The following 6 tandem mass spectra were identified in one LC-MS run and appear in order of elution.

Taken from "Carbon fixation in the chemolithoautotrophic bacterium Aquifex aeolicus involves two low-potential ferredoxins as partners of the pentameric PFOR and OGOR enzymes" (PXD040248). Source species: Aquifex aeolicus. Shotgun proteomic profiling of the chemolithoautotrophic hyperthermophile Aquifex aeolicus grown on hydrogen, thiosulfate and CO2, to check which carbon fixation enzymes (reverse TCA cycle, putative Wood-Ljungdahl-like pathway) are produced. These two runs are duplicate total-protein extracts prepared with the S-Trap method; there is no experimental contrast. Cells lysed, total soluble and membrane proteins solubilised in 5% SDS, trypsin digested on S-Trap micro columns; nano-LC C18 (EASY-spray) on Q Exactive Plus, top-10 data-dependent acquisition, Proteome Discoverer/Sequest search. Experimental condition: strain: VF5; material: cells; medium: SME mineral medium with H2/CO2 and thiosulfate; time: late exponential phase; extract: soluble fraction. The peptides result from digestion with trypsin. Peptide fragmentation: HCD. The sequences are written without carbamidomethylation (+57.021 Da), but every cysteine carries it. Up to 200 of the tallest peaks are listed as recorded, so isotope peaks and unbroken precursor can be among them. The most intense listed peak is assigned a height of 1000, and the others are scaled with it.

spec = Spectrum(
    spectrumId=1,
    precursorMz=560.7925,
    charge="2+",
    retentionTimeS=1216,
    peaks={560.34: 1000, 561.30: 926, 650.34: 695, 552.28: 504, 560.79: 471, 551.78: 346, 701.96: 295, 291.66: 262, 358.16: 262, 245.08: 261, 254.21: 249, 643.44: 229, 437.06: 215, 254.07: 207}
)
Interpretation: EDLLHTGAHK, probability 90%
Molecular formula: C48H77N15O16
Error: +2.8 ppm
Explained intensity: 43%
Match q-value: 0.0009
Peaks accounted for: y6 = 650.34, p-NH3^2 = 552.28, p^2 = 560.79, p-H2O^2 = 551.78, b3 = 358.16, b2 = 245.08

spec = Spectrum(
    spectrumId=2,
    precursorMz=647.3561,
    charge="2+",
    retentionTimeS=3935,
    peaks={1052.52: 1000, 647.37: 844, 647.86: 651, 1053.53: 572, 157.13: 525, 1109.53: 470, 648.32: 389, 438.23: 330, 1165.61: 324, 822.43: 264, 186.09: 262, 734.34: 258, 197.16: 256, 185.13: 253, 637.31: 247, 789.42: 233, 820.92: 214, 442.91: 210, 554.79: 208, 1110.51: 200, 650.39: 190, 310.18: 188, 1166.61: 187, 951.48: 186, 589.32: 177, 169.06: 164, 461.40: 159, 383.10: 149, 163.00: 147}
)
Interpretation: KITEGDLVGAYK, probability 99%
Molecular formula: C58H96N14O19
Error: +0.0 ppm
Explained intensity: 35%
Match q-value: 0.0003
Peaks accounted for: y10 = 1052.52, y10 iso1 = 1053.53, y4 = 438.23, y11 = 1165.61, y8 = 822.43, y6 = 650.39, y2 = 310.18, y11 iso1 = 1166.61, y9 = 951.48

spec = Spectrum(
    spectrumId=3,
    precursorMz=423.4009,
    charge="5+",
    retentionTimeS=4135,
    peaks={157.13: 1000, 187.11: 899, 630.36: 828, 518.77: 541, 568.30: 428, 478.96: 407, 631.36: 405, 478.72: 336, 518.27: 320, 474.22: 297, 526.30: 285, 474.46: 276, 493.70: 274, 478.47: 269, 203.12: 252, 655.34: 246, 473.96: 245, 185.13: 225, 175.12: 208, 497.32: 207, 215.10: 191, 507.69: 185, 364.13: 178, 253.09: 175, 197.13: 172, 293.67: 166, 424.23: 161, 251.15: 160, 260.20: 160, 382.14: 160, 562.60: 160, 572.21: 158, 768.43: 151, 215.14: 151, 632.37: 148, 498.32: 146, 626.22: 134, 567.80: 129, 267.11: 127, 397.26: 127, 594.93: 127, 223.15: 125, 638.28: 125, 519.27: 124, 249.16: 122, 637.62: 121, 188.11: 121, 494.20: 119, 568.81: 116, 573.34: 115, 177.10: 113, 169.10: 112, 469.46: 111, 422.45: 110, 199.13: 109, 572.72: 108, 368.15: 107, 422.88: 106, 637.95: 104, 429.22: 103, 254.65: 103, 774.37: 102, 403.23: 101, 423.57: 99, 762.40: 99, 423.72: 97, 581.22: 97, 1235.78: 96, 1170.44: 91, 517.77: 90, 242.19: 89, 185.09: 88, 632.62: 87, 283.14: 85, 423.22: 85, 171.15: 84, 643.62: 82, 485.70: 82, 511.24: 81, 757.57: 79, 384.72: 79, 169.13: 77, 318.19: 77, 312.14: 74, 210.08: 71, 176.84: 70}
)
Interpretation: AIEDHFDHNHELEEHLK, probability 99%
Molecular formula: C92H133N27O31
Error: +1.0 ppm
Explained intensity: 19%
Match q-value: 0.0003
Peaks accounted for: a2 = 157.13, y4 = 526.30, y5 = 655.34, b2 = 185.13, y2 = 260.20, y6 = 768.43, y3 = 397.26, y3^2 = 199.13, y10^3 = 429.22, y4-H2O^2 = 254.65, y12^2 = 774.37, y8^2 = 517.77, y2-H2O = 242.19, y15^3 = 643.62, y6^2 = 384.72

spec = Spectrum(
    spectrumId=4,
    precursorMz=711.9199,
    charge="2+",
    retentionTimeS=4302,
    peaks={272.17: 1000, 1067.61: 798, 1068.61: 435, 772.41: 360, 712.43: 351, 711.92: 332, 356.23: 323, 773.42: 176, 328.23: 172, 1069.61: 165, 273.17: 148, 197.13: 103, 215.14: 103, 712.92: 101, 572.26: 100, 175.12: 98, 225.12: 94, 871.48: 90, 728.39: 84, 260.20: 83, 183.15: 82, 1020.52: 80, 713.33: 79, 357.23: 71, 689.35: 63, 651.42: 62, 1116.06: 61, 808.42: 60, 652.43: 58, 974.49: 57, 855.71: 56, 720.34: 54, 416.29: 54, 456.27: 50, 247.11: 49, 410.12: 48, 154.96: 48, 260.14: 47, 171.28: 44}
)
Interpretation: KAGVPVVPGSDGVLK, probability 90%
Molecular formula: C64H111N17O19
Error: +0.7 ppm
Explained intensity: 56%
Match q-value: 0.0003
Peaks accounted for: y11 = 1067.61, y11 iso1 = 1068.61, y8 = 772.41, p^2 iso1 = 712.43, p^2 = 711.92, b4 = 356.23, a4 = 328.23, y11 iso2 = 1069.61, internal VP = 197.13, p^2 iso2 = 712.92, y9 = 871.48, y2 = 260.20, b4 iso1 = 357.23, b7 = 651.42, y4 = 416.29

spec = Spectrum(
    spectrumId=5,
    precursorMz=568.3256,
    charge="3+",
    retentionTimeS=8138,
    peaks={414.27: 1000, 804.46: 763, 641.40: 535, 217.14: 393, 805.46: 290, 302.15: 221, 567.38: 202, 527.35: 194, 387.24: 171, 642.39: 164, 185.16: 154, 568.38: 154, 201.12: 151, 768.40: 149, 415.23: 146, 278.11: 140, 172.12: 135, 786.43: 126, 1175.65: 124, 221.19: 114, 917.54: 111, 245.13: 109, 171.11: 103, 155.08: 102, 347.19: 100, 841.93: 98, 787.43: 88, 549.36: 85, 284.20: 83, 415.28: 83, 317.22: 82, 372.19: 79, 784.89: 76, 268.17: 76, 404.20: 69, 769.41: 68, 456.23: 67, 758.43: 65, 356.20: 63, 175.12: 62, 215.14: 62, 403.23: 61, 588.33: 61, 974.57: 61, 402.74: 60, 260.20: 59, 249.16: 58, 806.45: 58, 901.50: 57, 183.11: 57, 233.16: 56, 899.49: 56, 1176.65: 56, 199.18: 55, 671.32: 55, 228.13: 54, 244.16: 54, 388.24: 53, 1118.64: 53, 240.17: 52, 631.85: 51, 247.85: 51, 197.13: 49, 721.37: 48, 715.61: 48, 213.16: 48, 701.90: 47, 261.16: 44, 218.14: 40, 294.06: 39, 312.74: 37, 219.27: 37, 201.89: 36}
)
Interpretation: MLGIIGGSGLYNLPGIK, probability 99%
Molecular formula: C78H131N19O21S
Error: +3.6 ppm
Explained intensity: 64%
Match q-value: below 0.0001
Peaks accounted for: y4 = 414.27, y7 = 804.46, y6 = 641.40, a2 = 217.14, y7 iso1 = 805.46, b3 = 302.15, y5 = 527.35, a4 = 387.24, b9-H2O = 768.40, b4 = 415.23, internal YN = 278.11, b9 = 786.43, y12 = 1175.65, y8 = 917.54, b2 = 245.13, internal LG = 171.11, internal PG = 155.08, b9 iso1 = 787.43, internal LGI = 284.20, y3 = 317.22, internal LPG = 268.17, y7^2 iso1 = 403.23, y12^2 = 588.33, y9 = 974.57, y7^2 = 402.74, y2 = 260.20, b10 = 899.49, y12 iso1 = 1176.65, internal NL = 228.13, a4 iso1 = 388.24, a2 iso1 = 218.14

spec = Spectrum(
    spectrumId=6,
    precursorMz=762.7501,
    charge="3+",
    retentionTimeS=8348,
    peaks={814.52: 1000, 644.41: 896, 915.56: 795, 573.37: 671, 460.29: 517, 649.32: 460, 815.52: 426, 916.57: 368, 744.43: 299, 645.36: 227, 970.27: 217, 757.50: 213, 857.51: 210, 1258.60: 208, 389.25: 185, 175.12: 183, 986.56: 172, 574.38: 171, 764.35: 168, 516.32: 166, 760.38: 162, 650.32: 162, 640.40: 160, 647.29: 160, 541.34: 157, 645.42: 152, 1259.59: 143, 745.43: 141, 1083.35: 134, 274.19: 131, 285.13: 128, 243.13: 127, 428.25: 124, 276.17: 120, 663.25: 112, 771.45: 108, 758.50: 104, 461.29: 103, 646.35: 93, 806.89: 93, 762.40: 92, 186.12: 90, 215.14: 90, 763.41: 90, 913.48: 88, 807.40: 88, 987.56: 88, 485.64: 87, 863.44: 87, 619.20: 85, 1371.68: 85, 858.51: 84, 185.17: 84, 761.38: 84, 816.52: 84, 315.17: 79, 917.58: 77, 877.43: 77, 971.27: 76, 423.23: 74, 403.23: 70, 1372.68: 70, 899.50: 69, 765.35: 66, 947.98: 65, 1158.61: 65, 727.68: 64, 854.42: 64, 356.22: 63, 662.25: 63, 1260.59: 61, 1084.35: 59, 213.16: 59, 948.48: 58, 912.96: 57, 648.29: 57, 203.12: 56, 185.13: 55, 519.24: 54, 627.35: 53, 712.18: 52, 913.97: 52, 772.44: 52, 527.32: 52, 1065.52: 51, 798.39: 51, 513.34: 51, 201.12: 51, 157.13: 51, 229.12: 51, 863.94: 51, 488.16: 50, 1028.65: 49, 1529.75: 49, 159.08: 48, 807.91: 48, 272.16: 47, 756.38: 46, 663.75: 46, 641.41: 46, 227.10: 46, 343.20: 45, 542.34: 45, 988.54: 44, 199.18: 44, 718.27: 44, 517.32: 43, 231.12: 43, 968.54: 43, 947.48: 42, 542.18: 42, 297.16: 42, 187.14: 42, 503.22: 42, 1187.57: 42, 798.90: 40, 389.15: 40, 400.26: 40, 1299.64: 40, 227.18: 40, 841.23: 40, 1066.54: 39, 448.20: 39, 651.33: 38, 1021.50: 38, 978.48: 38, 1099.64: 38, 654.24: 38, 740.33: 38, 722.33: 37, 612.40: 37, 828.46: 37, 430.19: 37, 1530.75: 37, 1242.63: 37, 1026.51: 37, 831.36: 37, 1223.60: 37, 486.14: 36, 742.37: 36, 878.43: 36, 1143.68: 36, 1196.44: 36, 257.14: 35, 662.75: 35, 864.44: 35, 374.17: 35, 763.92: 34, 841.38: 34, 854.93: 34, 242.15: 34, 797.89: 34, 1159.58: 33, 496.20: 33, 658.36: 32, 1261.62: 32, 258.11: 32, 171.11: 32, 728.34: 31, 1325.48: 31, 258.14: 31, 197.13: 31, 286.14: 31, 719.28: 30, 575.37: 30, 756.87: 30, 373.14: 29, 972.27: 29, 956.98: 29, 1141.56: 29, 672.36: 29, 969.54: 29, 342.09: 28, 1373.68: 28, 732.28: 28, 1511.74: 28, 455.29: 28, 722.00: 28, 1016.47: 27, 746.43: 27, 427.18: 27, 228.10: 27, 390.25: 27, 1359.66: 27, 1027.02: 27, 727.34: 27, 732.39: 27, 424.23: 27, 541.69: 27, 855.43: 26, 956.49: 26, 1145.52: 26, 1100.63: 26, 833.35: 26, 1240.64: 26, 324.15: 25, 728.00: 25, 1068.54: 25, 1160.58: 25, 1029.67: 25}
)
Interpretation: GKEIIVMGAEDDLTGLAIALTR, probability 99%
Molecular formula: C99H172N26O33S
Error: -0.7 ppm
Explained intensity: 54%
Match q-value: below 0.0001
Peaks accounted for: y8 = 814.52, y6 = 644.41, y9 = 915.56, y5 = 573.37, y4 = 460.29, y8 iso1 = 815.52, y9 iso1 = 916.57, y7 = 757.50, b12 = 1258.60, y3 = 389.25, y1 = 175.12, y5 iso1 = 574.38, b6 = 640.40, b5 = 541.34, y6 iso1 = 645.42, b12 iso1 = 1259.59, internal EI = 243.13, b4 = 428.25, y2 = 276.17, b7 = 771.45, y7 iso1 = 758.50, y4 iso1 = 461.29, b2 = 186.12, internal LT = 215.14, b13 = 1371.68, internal IV-CO = 185.17, y8 iso2 = 816.52, b3 = 315.17, y9 iso2 = 917.58, b13 iso1 = 1372.68, b9 = 899.50, internal EII = 356.22, b12 iso2 = 1260.59, internal IV = 213.16, internal VM-CO = 203.12, internal LA = 185.13, b7 iso1 = 772.44, a5 = 513.34, internal DL-CO = 201.12, internal LA-CO = 157.13, internal DL = 229.12, y10 = 1028.65, b15 = 1529.75, internal TG = 159.08, internal LTG = 272.16, b15-H2O^2 = 756.38, b6 iso1 = 641.41, internal TGLA = 343.20, b5 iso1 = 542.34, internal II-CO = 199.18, internal VM = 231.12, b3-H2O = 297.16, internal LT-CO = 187.14, internal MGAE = 389.15, a4 = 400.26, internal II = 227.18, b8 = 828.46, b15 iso1 = 1530.75, y11 = 1143.68, internal GLA = 242.15, internal GAE = 258.11, internal GL = 171.11, internal KE = 258.14, internal LT-H2O = 197.13, y5 iso2 = 575.37, b15-H2O^2 iso1 = 756.87, internal GAED = 373.14, b13 iso2 = 1373.68, b15-H2O = 1511.74, internal EIIV = 455.29, y3 iso1 = 390.25